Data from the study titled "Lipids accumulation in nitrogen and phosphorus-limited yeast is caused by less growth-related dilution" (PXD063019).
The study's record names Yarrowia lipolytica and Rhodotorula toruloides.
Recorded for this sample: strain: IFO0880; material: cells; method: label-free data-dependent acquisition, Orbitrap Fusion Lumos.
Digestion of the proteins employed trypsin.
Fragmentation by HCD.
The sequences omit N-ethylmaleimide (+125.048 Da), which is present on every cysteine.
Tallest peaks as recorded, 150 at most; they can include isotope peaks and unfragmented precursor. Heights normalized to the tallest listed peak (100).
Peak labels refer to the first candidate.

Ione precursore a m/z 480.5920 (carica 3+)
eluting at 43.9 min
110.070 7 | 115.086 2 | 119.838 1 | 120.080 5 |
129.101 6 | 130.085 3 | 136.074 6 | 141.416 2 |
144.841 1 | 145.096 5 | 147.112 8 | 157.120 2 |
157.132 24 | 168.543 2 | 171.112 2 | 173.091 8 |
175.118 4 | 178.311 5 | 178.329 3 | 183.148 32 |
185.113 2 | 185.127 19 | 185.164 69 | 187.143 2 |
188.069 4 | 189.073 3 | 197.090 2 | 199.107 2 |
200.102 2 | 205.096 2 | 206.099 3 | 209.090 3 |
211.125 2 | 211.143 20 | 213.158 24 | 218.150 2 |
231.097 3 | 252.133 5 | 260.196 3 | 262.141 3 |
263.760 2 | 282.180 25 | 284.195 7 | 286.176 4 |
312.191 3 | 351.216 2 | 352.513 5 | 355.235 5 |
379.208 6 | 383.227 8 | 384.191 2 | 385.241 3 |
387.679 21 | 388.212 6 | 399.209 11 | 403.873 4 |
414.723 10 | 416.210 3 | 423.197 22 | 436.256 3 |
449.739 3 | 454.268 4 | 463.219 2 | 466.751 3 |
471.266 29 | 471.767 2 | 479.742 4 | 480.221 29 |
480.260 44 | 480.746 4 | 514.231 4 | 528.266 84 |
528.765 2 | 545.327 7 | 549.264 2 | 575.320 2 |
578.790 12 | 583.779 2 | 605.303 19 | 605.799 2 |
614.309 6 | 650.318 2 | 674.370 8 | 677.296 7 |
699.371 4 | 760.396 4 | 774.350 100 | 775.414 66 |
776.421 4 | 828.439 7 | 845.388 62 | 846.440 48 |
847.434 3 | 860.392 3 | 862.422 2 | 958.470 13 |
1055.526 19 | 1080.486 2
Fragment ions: 175.118 y1 +R | 399.209 y3 +HS | 514.231 y4 +D | 677.296 y5 +Y | 774.350 y6 +P | 387.679 y6++ | 845.388 y7 +A | 423.197 y7++ | 958.470 y8 +I | 1055.526 y9 +P | 528.266 y9++ | 578.790 y10++ +T | 614.309 y11++ +A | 213.158 b2 +VI | 284.195 b3 +A | 385.241 b4 +T | 605.303 y11-H2O++ | 185.164 a2 | 145.096 AT-CO internal | 157.132 IA-CO internal | 171.112 TP-CO internal | 173.091 AT internal | 183.148 PI-CO internal | 185.127 IA internal | 199.107 TP internal | 211.143 PI internal | 282.180 PIA internal | 286.176 IAT internal | 312.191 TPI internal | 383.227 IATP internal | 110.070 immonium H | 136.074 immonium Y | 528.765 y9++ M+1 | 605.799 y11-H2O++ M+1
Possible identities:
  VIATPIAPYDHSR: 99%
PTMs: none; Calculated monoisotopic mass: 1438.7569 Da; Mass error: -1.9 ppm; Precursor neutral mass: 1438.754 Da; Specificity: one end was not made by the enzyme; Order not fixed by the main ion series: V1-I2, H11-S12